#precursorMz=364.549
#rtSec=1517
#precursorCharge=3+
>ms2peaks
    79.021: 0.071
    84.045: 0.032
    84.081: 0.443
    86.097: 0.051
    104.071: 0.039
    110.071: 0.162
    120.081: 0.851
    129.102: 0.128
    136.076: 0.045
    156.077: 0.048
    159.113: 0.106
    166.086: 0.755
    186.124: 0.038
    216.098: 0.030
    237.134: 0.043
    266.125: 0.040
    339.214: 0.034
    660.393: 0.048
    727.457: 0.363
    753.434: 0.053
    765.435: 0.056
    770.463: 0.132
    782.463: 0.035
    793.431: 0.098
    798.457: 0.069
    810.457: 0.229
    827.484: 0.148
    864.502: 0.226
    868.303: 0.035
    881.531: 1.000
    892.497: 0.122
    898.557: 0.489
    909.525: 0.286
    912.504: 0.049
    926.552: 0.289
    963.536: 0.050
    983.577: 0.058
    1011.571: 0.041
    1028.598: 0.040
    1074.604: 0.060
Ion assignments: y_1 +F (166.086), y_7 (892.497), y_8 +A (963.536), b_7 (827.484), b_8 +V (926.552), b_3-NH3 (339.214), b_7-NH3 (810.457), b_8-NH3 (909.525), a_8 (898.557), int. TN (216.098), Imm-Q-NH3 (84.045), Imm-K-NH3 (84.081), Imm-F (120.081)
Candidates:
#1 KARQKTNVF - firm
Formula: C48H82N16O13 | Matched intensity: 55% | Backbone bonds with an ion: 4 of 8 | Species: Homo sapiens | Observed mass: 1090.625 Da

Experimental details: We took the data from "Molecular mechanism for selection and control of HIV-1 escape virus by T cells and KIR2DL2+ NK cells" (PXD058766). Species listed for the study: Homo sapiens and Human immunodeficiency virus 1. Recorded for this sample: strain: CD4.221-C*12:02; material: B lymphoblastoid cells; treatment: HIV-1 NL4-3 PolV472A infection; genotype: virus Pol V472A mutant; time: 3 days post infection; extract: HLA class I peptides (W6/32 immunoprecipitation); fraction: odd fraction pool. These are peptides measured without any protease digest. Spectrometer: Q Exactive HF.